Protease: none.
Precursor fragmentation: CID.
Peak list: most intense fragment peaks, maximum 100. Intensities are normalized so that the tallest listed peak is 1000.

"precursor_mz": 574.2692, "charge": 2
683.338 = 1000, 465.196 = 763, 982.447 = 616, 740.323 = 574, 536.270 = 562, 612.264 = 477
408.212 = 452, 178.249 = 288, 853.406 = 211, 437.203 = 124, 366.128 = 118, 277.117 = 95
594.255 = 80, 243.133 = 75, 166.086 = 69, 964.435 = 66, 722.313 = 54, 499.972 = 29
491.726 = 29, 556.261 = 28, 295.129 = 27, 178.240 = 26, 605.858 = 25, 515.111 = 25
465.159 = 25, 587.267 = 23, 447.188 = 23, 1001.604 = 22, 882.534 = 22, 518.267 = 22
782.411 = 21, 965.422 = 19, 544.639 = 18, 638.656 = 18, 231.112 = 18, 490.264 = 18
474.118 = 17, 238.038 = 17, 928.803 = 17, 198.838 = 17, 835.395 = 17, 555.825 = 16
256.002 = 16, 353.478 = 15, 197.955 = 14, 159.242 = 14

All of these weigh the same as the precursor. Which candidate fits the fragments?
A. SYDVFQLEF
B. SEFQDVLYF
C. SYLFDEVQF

Candidate A. For the b and y ions, the match counts are 12 for A, 2 for B and 2 for C.

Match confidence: 99%
Peak labels:
- 166.09: y(1)
- 243.13: int(LE)
- 277.12: y(2)-H2O
- 295.13: y(2)
- 366.13: b(3)
- 408.21: y(3)
- 437.20: a(4)
- 447.19: b(4)-H2O
- 465.20: b(4)
- 536.27: y(4)
- 594.26: b(5)-H2O
- 612.26: b(5)
- 683.34: y(5)
- 722.31: b(6)-H2O
- 740.32: b(6)
- 782.41: y(6)
- 835.40: b(7)-H2O
- 853.41: b(7)
- 964.44: b(8)-H2O
- 965.42: b(8)-NH3
- 982.45: b(8)